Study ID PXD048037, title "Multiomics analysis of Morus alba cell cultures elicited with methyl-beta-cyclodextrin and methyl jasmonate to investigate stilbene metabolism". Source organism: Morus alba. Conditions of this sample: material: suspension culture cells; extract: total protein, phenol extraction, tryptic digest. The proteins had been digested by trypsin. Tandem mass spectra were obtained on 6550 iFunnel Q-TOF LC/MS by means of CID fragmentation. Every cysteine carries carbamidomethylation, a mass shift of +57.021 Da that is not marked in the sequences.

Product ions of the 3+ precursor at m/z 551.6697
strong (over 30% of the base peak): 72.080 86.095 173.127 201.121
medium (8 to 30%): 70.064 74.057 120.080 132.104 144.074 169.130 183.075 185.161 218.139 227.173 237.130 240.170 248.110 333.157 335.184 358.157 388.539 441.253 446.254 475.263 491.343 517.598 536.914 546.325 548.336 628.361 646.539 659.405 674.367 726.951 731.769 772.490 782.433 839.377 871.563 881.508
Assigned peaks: 546.325: y4 | 659.405: y5 +L | 772.490: y6 +I | 871.563: y7 +V | 726.951: y14++ | 201.121: b2 +TV | 782.433: b9 | 881.508: b10 +V | 173.127: a2 | 227.173: internal-IL | 70.064: imm. P | 72.080: imm. V | 86.095: imm. L/I
Top candidate: TVSGVAGPLVILEKVK(carb) - very weak; alternatively TVSGVAGPLVILEK(carb)VK - very weak
Precursor neutral mass: 1651.987 Da